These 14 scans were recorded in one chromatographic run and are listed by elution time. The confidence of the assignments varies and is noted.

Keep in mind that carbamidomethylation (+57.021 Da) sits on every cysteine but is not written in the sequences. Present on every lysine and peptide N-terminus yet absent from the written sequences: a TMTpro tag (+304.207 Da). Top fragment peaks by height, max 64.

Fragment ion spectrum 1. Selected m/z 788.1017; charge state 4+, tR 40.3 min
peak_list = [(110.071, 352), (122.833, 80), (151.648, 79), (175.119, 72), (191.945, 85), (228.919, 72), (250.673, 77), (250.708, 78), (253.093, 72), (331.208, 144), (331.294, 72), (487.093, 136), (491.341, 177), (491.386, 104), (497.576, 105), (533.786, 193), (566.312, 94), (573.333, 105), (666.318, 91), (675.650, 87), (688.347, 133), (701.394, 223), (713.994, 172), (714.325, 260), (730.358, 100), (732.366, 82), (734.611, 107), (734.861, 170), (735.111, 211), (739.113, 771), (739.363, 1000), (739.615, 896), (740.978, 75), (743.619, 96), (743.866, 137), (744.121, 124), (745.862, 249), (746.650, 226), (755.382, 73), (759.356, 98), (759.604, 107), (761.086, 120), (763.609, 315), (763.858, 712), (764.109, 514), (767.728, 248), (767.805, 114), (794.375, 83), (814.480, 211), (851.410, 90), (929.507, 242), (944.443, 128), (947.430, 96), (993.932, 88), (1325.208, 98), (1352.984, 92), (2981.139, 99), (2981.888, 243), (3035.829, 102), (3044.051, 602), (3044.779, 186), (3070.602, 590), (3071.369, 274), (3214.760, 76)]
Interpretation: RTGESARS[+79.9663]EDDAAS[+79.9663]GEHDIQIEGVR (weak, 40%); RTGES[+79.9663]ARSEDDAAS[+79.9663]GEHDIQIEGVR (very weak, 30%); RT[+79.9663]GESARSEDDAAS[+79.9663]GEHDIQIEGVR (very weak, 20%)
The site of the modification is ambiguous.
Assigned peaks, taking the likeliest candidate: 175.119 [y1], 331.208 [y3], 573.333 [y5], 701.394 [y6], 814.480 [y7], 929.507 [y8], 533.786 [y9^2], 732.366 [y14-98^2], 566.312 [b8-98^2], 688.347 [b10-98^2], 745.862 [b11-98^2], 763.609 [prec-98^4], 110.071 [imm H], 763.858 [prec-98^4 iso1], 764.109 [prec-98^4 iso2]

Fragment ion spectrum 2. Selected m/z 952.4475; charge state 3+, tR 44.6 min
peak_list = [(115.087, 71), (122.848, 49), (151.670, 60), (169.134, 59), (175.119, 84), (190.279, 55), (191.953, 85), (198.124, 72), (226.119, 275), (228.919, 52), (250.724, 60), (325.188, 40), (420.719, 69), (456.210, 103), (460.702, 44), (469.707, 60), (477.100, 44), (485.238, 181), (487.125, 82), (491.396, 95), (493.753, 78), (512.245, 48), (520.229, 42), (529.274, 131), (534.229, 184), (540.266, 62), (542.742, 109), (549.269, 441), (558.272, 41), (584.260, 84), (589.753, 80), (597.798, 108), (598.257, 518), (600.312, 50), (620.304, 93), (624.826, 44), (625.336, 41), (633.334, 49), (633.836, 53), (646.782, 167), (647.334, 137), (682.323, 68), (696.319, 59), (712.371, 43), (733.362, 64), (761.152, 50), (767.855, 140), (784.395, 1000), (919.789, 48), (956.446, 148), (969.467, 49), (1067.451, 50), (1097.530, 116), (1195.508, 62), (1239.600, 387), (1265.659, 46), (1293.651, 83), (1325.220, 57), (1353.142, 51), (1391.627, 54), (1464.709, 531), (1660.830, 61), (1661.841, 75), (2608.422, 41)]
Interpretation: GS[+79.9663]GHSQEQPVPQPSVGDPSAPQER (weak, 55%); GSGHS[+79.9663]QEQPVPQPSVGDPSAPQER (weak, 45%)
The site of the modification is ambiguous.
Assigned peaks, taking the likeliest candidate: 175.119 [y1], 529.274 [y4], 600.312 [y5], 784.395 [y7], 956.446 [y9], 1239.600 [y12], 620.304 [y12^2], 1464.709 [y14], 1660.830 [y16], 469.707 [b6^2], 1067.451 [b7], 534.229 [b7^2], 1195.508 [b8], 598.257 [b8^2], 646.782 [b9^2], 1391.627 [b10], 696.319 [b10^2], 512.245 [y4-17], 625.336 [b4-98], 712.371 [b5-98], 420.719 [b6-98^2], 460.702 [b6-18^2], 969.467 [b7-98], 485.238 [b7-98^2], 1097.530 [b8-98], 549.269 [b8-98^2], 597.798 [b9-98^2], 1293.651 [b10-98], 647.334 [b10-98^2], 919.789 [prec-98^3], 198.124 [int QP-28], 226.119 [int QP], 325.188 [int QPV], 456.210 [int PSVGD], 1661.841 [y16 iso1]

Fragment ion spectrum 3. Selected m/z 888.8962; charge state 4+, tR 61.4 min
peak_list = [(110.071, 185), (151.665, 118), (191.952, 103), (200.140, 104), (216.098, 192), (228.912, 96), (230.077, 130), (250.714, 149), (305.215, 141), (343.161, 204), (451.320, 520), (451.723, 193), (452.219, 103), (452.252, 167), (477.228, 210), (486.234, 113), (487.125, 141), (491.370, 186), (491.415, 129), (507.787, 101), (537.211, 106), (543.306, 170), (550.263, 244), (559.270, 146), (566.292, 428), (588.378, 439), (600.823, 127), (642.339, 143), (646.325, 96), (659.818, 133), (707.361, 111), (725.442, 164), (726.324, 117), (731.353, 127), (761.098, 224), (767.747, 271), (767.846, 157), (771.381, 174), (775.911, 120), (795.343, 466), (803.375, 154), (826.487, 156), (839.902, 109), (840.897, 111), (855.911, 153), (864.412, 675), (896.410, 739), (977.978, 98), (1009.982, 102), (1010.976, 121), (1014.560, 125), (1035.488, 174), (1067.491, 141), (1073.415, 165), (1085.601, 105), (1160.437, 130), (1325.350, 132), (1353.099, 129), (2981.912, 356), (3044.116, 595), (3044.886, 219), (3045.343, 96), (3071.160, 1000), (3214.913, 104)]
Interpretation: M[+15.9949]NCS[+79.9663]PTSQIDNIGEEEM[+15.9949]DASTTHHK (very strong, 98%)
Mass error: +1.6 ppm
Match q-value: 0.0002
Assigned peaks: 451.320 [y1], 588.378 [y2], 725.442 [y3], 826.487 [y4], 1014.560 [y6], 507.787 [y6^2], 1085.601 [y7], 543.306 [y7^2], 600.823 [y8^2], 803.375 [y11^2], 896.410 [y13^2], 1009.982 [y15^2], 1067.491 [y16^2], 452.252 [b1], 566.292 [b2], 726.324 [b3], 771.381 [y11-64^2], 977.978 [y15-64^2], 1035.488 [y16-64^2], 795.343 [b4-98], 1073.415 [b6-18], 1160.437 [b7-18], 864.412 [prec-98^4], 216.098 [int SQ], 230.077 [int DN], 343.161 [int IDN], 110.071 [imm H], 305.215 [cleaved tag]

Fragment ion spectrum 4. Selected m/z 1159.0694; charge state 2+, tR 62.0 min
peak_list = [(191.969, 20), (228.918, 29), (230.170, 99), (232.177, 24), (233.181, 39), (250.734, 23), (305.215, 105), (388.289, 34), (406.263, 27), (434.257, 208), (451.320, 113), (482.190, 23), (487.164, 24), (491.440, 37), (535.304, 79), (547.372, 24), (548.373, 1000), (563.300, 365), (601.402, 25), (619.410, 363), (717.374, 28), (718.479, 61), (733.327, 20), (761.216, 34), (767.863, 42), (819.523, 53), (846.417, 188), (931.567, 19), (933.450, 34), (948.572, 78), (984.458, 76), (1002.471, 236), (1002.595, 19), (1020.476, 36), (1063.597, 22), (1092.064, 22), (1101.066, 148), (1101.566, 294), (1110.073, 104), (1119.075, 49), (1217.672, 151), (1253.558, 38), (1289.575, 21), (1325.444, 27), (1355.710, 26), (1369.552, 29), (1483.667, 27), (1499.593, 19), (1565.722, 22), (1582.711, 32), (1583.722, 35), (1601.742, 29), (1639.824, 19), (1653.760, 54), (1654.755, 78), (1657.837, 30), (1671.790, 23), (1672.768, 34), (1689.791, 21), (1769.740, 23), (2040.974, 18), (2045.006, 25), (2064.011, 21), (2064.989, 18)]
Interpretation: EEPGESS[+79.9663]PGDETVAPK (very strong, 98%)
Mass error: +9.6 ppm
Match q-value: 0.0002
Assigned peaks: 451.320 [y1], 548.373 [y2], 619.410 [y3], 718.479 [y4], 819.523 [y5], 948.572 [y6], 1063.597 [y7], 1217.672 [y9], 434.257 [b1], 563.300 [b2], 717.374 [b4], 846.417 [b5], 933.450 [b6], 1369.552 [b10], 1769.740 [b14], 601.402 [y3-18], 1583.722 [y12-17], 1002.471 [b7-98], 406.263 [a1], 535.304 [a2], 1110.073 [prec-98^2], 305.215 [cleaved tag]

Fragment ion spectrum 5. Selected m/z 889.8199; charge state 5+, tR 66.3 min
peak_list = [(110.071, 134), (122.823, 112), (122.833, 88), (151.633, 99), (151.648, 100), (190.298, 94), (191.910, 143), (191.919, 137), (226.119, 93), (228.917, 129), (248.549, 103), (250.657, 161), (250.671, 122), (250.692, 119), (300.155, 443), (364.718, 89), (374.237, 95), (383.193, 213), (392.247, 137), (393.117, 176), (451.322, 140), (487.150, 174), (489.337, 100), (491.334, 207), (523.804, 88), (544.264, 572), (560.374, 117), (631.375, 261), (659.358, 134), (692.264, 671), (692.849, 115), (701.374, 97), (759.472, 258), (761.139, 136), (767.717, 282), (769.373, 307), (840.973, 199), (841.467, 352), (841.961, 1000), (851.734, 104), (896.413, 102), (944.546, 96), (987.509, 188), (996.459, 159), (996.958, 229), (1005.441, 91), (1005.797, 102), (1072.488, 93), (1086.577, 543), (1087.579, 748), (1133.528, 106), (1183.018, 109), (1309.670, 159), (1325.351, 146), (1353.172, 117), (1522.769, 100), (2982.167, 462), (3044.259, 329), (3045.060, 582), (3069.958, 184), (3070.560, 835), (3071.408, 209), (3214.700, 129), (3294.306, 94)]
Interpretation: LAAAQGQTSQGPTQDGGALETS[+79.9663]PHEDEPRGDEPDVASVSR (weak, 40%); LAAAQGQTSQGPT[+79.9663]QDGGALETSPHEDEPRGDEPDVASVSR (very weak, 5%); something else (weak, 55%)
The site of the modification is ambiguous.
Assigned peaks, taking the likeliest candidate: 692.849 [y13^2], 996.459 [y18^2], 489.337 [b2], 560.374 [b3], 759.472 [b5], 944.546 [b7], 110.071 [imm H], 996.958 [y18^2 iso1]

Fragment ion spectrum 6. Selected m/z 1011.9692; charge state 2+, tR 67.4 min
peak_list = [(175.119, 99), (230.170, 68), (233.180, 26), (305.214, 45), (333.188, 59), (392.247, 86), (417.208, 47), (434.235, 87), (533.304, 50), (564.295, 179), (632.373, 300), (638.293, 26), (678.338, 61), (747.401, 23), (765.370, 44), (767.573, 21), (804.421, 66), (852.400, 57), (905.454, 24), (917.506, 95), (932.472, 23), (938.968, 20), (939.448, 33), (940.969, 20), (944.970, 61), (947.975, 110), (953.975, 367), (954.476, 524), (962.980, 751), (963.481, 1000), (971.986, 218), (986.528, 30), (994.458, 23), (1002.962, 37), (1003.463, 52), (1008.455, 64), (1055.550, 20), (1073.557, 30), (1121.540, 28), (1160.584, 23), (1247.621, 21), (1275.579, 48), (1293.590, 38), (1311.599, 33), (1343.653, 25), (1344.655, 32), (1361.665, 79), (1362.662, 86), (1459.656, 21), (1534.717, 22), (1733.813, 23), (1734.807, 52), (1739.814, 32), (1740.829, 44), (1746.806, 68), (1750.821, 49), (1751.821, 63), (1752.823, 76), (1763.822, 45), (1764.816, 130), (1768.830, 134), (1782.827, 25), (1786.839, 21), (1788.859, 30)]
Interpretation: SGDNSSSS[+79.9663]LGDVVTGTR (strong, 95%)
Mass error: +0.5 ppm
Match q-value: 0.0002
Assigned peaks: 175.119 [y1], 333.188 [y3], 434.235 [y4], 533.304 [y5], 632.373 [y6], 747.401 [y7], 804.421 [y8], 917.506 [y9], 392.247 [b1], 564.295 [b3], 678.338 [b4], 765.370 [b5], 852.400 [b6], 417.208 [y4-17], 986.528 [y10-98], 1073.557 [y11-98], 1160.584 [y12-98], 1247.621 [y13-98], 1361.665 [y14-98], 1008.455 [b8-98], 1121.540 [b9-98], 1293.590 [b11-98], 962.980 [prec-98^2], 1002.962 [prec-18^2], 1003.463 [prec-17^2], 305.214 [cleaved tag], 963.481 [prec-98^2 iso1], 1362.662 [y14-98 iso1]

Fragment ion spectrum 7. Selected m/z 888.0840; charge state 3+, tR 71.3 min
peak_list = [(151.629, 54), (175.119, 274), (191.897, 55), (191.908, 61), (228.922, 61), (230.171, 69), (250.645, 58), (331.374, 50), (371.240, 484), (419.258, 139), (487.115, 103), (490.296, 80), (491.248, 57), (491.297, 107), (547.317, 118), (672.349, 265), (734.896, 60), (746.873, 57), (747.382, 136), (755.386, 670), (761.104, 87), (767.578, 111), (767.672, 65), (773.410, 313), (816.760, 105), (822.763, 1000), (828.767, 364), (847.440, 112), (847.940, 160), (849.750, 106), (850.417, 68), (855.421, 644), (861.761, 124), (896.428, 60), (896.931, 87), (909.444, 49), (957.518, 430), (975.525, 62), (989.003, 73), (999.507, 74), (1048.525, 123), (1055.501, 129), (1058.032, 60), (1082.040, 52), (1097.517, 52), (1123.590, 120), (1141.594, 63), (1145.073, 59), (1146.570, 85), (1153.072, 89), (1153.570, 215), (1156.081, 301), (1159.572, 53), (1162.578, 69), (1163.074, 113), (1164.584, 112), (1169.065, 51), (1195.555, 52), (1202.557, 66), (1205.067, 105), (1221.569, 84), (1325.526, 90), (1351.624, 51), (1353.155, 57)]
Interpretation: NAGPEPETSRPS[+79.9663]PLGSYS[+79.9663]PVR (strong, 90%); NAGPEPETSRPS[+79.9663]PLGS[+79.9663]YSPVR (very weak, 5%)
The site of the modification is ambiguous.
Mass error: +5.3 ppm
Assigned peaks, taking the likeliest candidate: 175.119 [y1], 371.240 [y3], 1055.501 [y9], 419.258 [b1], 490.296 [b2], 547.317 [b3], 773.410 [b5], 999.507 [b7], 672.349 [b10^2], 909.444 [b14^2], 747.382 [y7-98], 957.518 [y9-98], 1221.569 [y11-98], 896.428 [y16-98^2], 1097.517 [b18-98^2], 855.421 [prec-98^3], 896.931 [y16-98^2 iso1]

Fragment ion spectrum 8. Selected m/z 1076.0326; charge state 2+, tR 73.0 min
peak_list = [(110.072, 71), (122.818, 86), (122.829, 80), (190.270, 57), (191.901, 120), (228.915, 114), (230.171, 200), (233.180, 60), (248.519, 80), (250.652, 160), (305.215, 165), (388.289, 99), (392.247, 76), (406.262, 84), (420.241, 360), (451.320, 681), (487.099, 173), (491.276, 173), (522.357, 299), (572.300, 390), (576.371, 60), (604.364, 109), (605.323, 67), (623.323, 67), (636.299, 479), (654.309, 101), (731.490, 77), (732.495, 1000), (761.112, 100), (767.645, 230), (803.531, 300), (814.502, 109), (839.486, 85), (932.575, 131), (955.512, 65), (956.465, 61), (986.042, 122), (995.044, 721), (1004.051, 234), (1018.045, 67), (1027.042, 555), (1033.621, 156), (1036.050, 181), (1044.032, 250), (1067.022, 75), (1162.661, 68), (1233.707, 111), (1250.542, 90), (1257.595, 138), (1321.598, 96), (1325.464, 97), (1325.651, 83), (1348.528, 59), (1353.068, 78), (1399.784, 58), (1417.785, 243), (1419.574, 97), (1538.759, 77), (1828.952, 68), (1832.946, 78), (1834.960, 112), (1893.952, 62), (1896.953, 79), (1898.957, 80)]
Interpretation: DM[+15.9949]S[+79.9663]PSAETEAPLAK (strong, 85%); DM[+15.9949]SPS[+79.9663]AETEAPLAK (very weak, 10%)
The site of the modification is ambiguous.
Mass error: +2.0 ppm
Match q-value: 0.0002
Assigned peaks, taking the likeliest candidate: 451.320 [y1], 522.357 [y2], 732.495 [y4], 803.531 [y5], 932.575 [y6], 1033.621 [y7], 1162.661 [y8], 1233.707 [y9], 1417.785 [y11], 420.241 [b1], 1348.528 [b9], 1419.574 [b10], 1399.784 [y11-18], 636.299 [b3-98], 1250.542 [b9-98], 1321.598 [b10-98], 392.247 [a1], 1027.042 [prec-98^2], 1044.032 [prec-64^2], 1067.022 [prec-18^2], 305.215 [cleaved tag]

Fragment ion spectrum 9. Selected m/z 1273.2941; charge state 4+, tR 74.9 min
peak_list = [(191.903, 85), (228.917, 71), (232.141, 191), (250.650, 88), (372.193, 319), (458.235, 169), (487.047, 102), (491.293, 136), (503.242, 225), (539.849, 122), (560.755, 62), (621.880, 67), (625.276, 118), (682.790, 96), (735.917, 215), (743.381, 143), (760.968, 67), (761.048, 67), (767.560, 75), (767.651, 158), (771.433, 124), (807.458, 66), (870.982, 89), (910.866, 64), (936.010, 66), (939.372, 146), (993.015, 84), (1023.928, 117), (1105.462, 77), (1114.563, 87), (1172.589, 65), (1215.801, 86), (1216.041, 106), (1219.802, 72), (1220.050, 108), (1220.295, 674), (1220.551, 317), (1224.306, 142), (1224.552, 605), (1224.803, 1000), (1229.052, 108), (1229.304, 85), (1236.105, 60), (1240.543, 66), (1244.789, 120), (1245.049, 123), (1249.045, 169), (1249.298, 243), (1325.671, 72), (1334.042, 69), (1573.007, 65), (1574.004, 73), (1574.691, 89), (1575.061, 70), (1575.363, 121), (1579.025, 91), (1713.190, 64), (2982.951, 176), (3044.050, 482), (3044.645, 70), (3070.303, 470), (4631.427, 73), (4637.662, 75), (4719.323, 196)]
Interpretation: KQVNYNDAAQEDQDNQS[+79.9663]EYSVGS[+79.9663]EEEDEDFDERPEGR (weak, 40%); KQVNYNDAAQEDQDNQSEYS[+79.9663]VGS[+79.9663]EEEDEDFDERPEGR (very weak, 30%); KQVNYNDAAQEDQDNQSEY[+79.9663]SVGS[+79.9663]EEEDEDFDERPEGR (very weak, 20%)
The site of the modification is ambiguous.
Assigned peaks, taking the likeliest candidate: 232.141 [y2], 458.235 [y4], 743.381 [y6], 372.193 [y6^2], 503.242 [y8^2], 560.755 [y9^2], 625.276 [y10^2], 682.790 [y11^2], 539.849 [b4^2], 735.917 [b7^2], 771.433 [b8^2], 870.982 [b10^2], 993.015 [b12^2], 1114.563 [b14^2], 910.866 [y15-98^2], 939.372 [y16-98^2]

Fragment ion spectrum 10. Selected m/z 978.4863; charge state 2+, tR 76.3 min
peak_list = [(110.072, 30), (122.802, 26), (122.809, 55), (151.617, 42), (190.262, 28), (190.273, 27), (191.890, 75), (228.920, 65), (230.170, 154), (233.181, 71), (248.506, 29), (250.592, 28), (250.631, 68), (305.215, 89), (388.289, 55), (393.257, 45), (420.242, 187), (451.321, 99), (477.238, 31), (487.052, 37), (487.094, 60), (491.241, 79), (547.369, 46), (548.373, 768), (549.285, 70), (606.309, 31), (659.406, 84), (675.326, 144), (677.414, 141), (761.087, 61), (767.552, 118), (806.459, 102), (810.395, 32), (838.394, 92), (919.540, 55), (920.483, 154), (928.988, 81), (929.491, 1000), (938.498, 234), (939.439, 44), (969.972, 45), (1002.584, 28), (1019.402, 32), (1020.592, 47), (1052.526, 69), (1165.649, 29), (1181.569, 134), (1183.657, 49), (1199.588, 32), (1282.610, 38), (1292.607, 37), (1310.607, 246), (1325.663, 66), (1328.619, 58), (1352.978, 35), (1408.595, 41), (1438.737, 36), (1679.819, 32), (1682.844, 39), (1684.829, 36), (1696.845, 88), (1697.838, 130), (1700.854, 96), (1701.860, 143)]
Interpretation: DEGS[+79.9663]YTLEEPK (very strong, 99%)
Mass error: +8.1 ppm
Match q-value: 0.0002
Assigned peaks: 451.321 [y1], 548.373 [y2], 677.414 [y3], 806.459 [y4], 919.540 [y5], 1020.592 [y6], 1183.657 [y7], 420.242 [b1], 549.285 [b2], 606.309 [b3], 1408.595 [b9], 659.406 [y3-18], 1002.584 [y6-18], 1165.649 [y7-18], 1438.737 [y10-98], 675.326 [b4-98], 838.394 [b5-98], 939.439 [b6-98], 1019.402 [b6-18], 1052.526 [b7-98], 1181.569 [b8-98], 1310.607 [b9-98], 929.491 [prec-98^2], 969.972 [prec-17^2], 305.215 [cleaved tag]

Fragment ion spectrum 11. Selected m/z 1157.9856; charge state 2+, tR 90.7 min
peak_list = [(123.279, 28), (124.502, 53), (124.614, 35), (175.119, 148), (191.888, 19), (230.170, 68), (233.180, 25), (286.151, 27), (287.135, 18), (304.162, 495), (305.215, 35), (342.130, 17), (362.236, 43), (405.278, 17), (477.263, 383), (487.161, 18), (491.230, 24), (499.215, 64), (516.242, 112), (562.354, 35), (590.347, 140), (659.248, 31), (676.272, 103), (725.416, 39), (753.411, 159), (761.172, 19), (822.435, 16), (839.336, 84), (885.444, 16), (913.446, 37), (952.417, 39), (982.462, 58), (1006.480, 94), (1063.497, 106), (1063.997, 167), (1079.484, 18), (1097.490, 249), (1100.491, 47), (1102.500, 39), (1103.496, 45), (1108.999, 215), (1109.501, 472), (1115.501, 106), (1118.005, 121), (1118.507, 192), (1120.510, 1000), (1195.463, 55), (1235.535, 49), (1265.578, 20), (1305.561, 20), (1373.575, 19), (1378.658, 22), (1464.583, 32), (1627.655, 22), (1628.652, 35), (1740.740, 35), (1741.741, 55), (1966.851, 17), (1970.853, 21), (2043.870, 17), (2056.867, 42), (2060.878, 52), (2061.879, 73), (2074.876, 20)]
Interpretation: GDIYCS[+79.9663]DPALYCPDER (very strong, 99%)
Mass error: -1.8 ppm
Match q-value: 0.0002
Assigned peaks: 175.119 [y1], 304.162 [y2], 516.242 [y4], 676.272 [y5], 839.336 [y6], 952.417 [y7], 1120.510 [y9], 1235.535 [y10], 362.236 [b1], 477.263 [b2], 590.347 [b3], 753.411 [b4], 913.446 [b5], 1195.463 [b7], 286.151 [y2-18], 287.135 [y2-17], 499.215 [y4-17], 659.248 [y5-17], 1102.500 [y9-18], 1464.583 [y12-98], 1627.655 [y13-98], 1740.740 [y14-98], 982.462 [b6-98], 1097.490 [b7-98], 1265.578 [b9-98], 1378.658 [b10-98], 562.354 [a3], 725.416 [a4], 885.444 [a5], 1108.999 [prec-98^2], 342.130 [int PDE], 305.215 [cleaved tag], 1103.496 [y9-18 iso1], 1109.501 [prec-98^2 iso1], 1628.652 [y13-98 iso1], 1741.741 [y14-98 iso1]

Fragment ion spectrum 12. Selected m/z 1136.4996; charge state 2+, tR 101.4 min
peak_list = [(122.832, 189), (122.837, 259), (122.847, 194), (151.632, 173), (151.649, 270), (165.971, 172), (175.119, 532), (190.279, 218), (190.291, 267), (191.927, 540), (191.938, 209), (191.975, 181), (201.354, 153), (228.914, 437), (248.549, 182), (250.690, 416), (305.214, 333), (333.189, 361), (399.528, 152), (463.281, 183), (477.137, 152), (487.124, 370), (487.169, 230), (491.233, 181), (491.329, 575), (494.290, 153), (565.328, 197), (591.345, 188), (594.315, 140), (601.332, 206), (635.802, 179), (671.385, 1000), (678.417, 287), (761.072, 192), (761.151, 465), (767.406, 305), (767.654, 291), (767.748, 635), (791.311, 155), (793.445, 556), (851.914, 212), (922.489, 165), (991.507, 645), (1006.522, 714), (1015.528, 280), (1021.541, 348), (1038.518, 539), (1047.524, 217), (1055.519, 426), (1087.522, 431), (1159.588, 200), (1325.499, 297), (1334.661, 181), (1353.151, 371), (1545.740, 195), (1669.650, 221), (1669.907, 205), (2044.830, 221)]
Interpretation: PYIDES[+79.9663]PTM[+15.9949]S[+79.9663]PQLSAR (strong, 90%); PYIDES[+79.9663]PT[+79.9663]M[+15.9949]SPQLSAR (very weak, 10%)
The site of the modification is ambiguous.
Mass error: -0.4 ppm
Assigned peaks, taking the likeliest candidate: 175.119 [y1], 333.189 [y3], 671.385 [y6], 565.328 [b2], 678.417 [b3], 793.445 [b4], 922.489 [b5], 991.507 [b6-98], 1087.522 [prec-98^2], 305.214 [cleaved tag]

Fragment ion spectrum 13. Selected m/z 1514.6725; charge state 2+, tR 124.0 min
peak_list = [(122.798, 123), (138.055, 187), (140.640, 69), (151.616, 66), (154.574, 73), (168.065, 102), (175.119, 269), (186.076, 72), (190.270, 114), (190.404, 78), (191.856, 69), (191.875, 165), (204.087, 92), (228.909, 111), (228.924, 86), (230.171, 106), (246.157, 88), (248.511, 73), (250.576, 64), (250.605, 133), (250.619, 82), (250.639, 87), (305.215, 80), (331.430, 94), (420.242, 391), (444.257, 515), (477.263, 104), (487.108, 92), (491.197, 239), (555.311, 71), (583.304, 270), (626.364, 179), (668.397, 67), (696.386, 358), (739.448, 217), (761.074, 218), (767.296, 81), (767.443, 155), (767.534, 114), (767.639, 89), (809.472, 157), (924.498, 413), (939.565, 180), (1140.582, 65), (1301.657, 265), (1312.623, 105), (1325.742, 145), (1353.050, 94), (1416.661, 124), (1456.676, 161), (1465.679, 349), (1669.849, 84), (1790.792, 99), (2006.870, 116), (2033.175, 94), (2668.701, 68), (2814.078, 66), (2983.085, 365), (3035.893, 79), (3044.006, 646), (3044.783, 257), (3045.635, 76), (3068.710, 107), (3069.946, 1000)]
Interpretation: DYILDSEGDSDDSCDTVILS[+79.9663]PTAR (very strong, 99%)
Mass error: +2.5 ppm
Assigned peaks: 175.119 [y1], 246.157 [y2], 444.257 [y4], 420.242 [b1], 583.304 [b2], 696.386 [b3], 809.472 [b4], 924.498 [b5], 1140.582 [b7], 1312.623 [b9], 626.364 [y6-98], 739.448 [y7-98], 939.565 [y9-98], 1301.657 [y12-98], 1790.792 [y17-98], 2006.870 [y19-98], 555.311 [a2], 668.397 [a3], 1465.679 [prec-98^2], 305.215 [cleaved tag]

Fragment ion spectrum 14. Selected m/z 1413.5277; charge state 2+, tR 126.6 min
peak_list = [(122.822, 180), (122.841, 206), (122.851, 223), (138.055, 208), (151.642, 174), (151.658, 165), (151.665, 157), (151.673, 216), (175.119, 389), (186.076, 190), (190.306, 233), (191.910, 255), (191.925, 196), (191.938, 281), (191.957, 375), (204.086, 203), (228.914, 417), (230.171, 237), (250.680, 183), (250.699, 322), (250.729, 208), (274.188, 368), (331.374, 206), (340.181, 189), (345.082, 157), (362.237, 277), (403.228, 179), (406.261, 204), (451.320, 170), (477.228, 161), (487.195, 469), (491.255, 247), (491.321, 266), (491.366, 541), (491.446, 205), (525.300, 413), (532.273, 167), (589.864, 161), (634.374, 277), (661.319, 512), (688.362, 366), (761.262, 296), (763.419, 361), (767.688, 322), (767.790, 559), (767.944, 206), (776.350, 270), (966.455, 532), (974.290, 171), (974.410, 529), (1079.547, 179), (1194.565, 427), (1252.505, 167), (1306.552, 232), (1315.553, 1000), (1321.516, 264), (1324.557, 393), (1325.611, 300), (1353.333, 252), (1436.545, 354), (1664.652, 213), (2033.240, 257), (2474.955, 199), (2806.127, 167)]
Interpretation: GYYYDLDDS[+79.9663]YDES[+79.9663]DEEEVR (very strong, 98%)
Mass error: -2.5 ppm
Assigned peaks: 175.119 [y1], 274.188 [y2], 403.228 [y3], 532.273 [y4], 661.319 [y5], 776.350 [y6], 362.237 [b1], 525.300 [b2], 688.362 [b3], 966.455 [b5], 1079.547 [b6], 1194.565 [b7], 974.410 [y8-98], 1252.505 [y10-98]

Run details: Organism of origin: Mus musculus. The sample: material: whole brain; time: postnatal day 21; extract: phosphopeptide immunoaffinity enrichment. Protein cleavage by trypsin. MS instrument: Orbitrap Fusion | fragmentation: HCD.